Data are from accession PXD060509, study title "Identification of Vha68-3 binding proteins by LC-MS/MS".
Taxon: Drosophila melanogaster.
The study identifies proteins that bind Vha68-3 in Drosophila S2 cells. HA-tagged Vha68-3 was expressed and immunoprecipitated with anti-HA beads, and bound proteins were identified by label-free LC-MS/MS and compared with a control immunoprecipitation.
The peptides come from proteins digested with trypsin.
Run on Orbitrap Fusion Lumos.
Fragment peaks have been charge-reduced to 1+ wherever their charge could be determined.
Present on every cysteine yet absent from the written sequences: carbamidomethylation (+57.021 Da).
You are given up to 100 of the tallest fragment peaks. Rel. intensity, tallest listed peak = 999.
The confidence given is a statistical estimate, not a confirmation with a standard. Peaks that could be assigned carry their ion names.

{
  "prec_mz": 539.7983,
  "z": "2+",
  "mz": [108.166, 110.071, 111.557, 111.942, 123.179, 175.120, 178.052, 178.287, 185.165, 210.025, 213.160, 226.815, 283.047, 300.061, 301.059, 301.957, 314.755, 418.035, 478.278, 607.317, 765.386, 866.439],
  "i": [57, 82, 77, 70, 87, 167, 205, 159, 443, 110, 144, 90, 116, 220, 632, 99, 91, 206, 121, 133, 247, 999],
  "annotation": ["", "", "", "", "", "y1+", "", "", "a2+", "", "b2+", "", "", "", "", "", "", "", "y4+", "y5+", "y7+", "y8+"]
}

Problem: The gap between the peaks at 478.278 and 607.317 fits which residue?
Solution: Gap of 129.039 observed, consistent with residue mass 129.043 for glutamate (E).

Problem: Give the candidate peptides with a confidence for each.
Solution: LVTGTEGFVR
Chance of being right: 99%

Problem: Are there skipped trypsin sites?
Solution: None.

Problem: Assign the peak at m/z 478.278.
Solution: Ion: y4+. m/z: 478.278. Corresponds to the last 4 residues (GFVR), charge 1+.

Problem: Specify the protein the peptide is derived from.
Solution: Lethal (3) 72Dn, isoform B (l(3)72Dn, M9PFG1), residues 170 to 179.

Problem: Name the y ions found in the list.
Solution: y1, y4, y5, y7 and y8.